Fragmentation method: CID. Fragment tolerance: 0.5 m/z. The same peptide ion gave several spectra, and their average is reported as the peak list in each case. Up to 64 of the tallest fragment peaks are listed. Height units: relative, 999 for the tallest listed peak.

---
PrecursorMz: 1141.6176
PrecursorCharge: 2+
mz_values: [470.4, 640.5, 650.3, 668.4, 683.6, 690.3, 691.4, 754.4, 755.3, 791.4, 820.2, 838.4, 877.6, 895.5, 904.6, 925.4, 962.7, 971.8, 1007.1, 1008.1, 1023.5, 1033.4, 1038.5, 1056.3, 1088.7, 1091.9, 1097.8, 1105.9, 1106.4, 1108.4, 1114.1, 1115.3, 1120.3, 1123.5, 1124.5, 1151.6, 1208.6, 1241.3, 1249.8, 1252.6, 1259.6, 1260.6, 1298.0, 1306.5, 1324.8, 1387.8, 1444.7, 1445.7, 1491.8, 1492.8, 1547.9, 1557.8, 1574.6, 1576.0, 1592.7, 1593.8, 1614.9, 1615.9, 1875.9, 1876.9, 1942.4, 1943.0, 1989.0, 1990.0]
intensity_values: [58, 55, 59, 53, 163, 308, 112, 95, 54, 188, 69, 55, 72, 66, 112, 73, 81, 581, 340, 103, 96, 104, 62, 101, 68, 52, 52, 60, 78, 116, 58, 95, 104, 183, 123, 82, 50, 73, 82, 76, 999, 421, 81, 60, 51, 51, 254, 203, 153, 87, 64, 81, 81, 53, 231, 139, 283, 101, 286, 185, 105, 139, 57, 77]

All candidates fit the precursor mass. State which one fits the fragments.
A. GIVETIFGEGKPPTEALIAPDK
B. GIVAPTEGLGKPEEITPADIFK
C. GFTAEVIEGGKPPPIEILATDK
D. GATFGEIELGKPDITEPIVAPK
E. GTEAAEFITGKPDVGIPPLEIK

Answer: B

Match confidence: 99%
Assignments: [(640.5, "a7"), (650.3, "b7-H2O"), (668.4, "b7"), (690.3, "y6"), (691.4, "y6 M+1"), (791.4, "y7"), (838.4, "b9"), (877.6, "b10-H2O"), (895.5, "b10"), (904.6, "y8"), (962.7, "y18-H2O 2+"), (971.8, "y18 2+"), (1007.1, "y19 2+"), (1023.5, "b11"), (1033.4, "y9"), (1249.8, "b13"), (1259.6, "y11"), (1260.6, "y11 M+1"), (1387.8, "y12"), (1444.7, "y13"), (1445.7, "y13 M+1"), (1491.8, "b15"), (1492.8, "b15 M+1"), (1557.8, "y14"), (1574.6, "b16-H2O"), (1592.7, "b16"), (1593.8, "b16 M+1"), (1614.9, "y15"), (1615.9, "y15 M+1"), (1875.9, "b19"), (1876.9, "b19 M+1"), (1989.0, "b20"), (1990.0, "b20 M+1")]